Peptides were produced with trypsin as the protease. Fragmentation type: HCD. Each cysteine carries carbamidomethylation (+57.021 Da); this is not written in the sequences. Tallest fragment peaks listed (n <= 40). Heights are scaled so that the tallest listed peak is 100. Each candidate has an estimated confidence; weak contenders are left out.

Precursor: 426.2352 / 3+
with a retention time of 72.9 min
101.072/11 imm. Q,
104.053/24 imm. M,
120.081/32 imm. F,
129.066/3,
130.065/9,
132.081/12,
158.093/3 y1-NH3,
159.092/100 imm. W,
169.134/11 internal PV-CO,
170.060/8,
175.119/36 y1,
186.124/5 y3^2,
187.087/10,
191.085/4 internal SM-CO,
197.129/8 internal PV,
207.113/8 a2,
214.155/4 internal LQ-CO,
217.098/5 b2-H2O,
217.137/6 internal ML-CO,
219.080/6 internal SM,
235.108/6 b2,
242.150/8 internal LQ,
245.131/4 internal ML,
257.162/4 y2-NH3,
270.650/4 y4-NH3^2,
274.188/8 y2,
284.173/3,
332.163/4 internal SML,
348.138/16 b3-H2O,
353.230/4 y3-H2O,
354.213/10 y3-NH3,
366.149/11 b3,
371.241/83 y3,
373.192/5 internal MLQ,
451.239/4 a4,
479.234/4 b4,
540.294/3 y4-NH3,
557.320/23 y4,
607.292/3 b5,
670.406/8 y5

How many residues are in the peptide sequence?
Peptide length = 10 residues.

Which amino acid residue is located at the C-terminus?
It is arginine (R).

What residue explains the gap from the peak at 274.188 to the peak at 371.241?
The separation is 97.053, consistent with proline (P) at residue mass 97.053.

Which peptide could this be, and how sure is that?
FSMLQIWPVR
Confidence: secure
Alternatives: n/a